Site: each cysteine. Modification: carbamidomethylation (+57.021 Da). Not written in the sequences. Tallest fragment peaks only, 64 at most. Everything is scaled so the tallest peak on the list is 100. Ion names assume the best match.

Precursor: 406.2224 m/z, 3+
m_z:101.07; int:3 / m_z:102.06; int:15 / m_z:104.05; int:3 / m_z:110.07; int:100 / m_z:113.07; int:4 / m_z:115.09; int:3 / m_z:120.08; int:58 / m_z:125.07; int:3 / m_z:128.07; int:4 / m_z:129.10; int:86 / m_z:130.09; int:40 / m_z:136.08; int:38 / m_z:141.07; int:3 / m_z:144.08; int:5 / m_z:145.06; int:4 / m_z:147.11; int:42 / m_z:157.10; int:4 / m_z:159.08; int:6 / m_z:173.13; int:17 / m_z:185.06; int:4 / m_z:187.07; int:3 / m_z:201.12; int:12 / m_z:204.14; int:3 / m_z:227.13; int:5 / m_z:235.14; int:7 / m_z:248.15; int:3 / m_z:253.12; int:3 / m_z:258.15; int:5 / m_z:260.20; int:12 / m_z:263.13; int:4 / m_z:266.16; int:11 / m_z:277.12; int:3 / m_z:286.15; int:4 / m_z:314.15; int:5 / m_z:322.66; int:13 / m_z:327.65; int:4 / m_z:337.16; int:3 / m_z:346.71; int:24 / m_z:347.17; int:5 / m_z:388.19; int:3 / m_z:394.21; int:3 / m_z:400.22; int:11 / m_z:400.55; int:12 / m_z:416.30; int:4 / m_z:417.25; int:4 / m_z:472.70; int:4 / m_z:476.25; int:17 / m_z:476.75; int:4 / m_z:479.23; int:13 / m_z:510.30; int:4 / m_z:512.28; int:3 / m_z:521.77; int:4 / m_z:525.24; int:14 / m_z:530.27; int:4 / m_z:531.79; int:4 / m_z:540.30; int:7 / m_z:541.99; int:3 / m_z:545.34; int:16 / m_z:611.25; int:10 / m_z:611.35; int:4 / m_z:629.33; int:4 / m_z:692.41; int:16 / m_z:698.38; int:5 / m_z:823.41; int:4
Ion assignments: y1 +K 147.11, y2 +L 260.20, y3 +R 416.30, y4 +E 545.34, y5 +F 692.41, y5^2 346.71, y8^2 +GSD 476.25, y9^2 +K 540.30, b2 +HK 266.16, b5 +GSD 525.24, b5^2 263.13, b8^2 +FER 479.23, y1-H2O 129.10, y1-NH3 130.09, y9-NH3^2 531.79, b2-H2O 248.15, b2-NH3^2 125.07, b6-H2O^2 327.65, parent-H2O^3 400.22, parent-NH3^3 400.55, int GS 145.06, int FE 277.12, int ER 286.15, Imm-E 102.06, Imm-H 110.07, Imm-F 120.08
Candidate: HKGSDFERLK
Probability: 99%
Could also be: n/a
Mods: none; Mass error: +7.7 ppm; Precursor neutral mass: 1215.645 Da

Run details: Organism: Homo sapiens. The sample: method: Q Exactive, LC-MS/MS. Enzyme used for proteolysis: trypsin. Ion dissociation was performed by HCD.